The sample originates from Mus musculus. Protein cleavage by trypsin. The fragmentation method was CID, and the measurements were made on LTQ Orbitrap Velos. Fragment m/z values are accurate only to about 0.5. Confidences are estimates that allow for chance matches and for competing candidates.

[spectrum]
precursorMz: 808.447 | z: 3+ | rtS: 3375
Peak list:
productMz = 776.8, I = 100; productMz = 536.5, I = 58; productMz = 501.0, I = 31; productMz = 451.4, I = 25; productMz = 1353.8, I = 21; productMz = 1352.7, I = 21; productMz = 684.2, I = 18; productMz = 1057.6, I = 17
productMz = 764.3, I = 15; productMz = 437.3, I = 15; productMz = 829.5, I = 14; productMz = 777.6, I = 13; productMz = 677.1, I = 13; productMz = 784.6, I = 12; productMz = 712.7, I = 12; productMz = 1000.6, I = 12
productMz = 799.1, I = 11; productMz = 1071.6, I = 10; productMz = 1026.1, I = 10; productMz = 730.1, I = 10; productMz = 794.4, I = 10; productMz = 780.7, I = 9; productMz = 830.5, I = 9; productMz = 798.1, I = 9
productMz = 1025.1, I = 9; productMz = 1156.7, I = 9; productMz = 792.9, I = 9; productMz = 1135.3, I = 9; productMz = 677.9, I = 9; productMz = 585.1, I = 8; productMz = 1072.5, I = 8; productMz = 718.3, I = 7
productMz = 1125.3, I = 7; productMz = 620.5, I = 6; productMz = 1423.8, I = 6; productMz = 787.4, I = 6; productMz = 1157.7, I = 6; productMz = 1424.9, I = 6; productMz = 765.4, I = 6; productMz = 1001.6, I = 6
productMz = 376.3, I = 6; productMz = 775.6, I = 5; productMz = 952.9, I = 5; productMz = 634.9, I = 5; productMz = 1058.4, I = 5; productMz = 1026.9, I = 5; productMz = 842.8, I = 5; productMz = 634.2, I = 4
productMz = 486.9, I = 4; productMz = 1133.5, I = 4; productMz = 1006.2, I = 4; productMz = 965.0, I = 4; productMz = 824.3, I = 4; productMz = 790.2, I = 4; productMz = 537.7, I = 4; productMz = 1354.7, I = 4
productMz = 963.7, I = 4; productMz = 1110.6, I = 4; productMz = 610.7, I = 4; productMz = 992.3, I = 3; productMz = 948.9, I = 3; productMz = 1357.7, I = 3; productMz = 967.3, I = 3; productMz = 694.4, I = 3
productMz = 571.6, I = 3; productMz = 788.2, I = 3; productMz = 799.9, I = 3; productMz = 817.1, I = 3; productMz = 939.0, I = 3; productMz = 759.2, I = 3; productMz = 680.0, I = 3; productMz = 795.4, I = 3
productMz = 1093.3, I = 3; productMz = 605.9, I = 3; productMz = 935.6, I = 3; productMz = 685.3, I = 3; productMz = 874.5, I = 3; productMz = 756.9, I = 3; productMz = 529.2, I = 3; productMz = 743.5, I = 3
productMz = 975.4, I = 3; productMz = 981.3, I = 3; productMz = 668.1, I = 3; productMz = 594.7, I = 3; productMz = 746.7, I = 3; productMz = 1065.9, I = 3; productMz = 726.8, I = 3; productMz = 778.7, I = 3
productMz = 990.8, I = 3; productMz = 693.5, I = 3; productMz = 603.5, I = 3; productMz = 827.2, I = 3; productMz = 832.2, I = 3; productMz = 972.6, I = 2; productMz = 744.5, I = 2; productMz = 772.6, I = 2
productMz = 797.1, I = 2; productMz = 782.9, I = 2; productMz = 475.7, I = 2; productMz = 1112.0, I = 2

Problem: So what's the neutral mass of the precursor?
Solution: The value is 2422.319 Da, the product of (m/z − 1.00728) and 3.

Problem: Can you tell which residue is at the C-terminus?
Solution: Lysine [K].

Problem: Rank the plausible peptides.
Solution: [+229.1629]-STFQAHVAPVVC[+125.0477]PEQVK[+229.1629] [confident]

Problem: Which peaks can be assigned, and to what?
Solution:
376.3 → y(1)
451.4 → b(6)^2
501.0 → b(7)^2
536.5 → b(8)^2
677.1 → y(9)^2
684.2 → b(11)^2
693.5 → b(4)
712.7 → y(10)^2
764.3 → b(5)
765.4 → b(5)+i
798.1 → b(12)^2
829.5 → y(5)
1000.6 → b(7)
1001.6 → b(7)+i
1057.6 → y(6)
1058.4 → y(6)+i
1071.6 → b(8)
1072.5 → b(8)+i
1156.7 → y(7)
1157.7 → y(7)+i
1352.7 → y(9)
1353.8 → y(9)+i
1423.8 → y(10)
1424.9 → y(10)+i

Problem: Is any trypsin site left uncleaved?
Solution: The peptide contains none.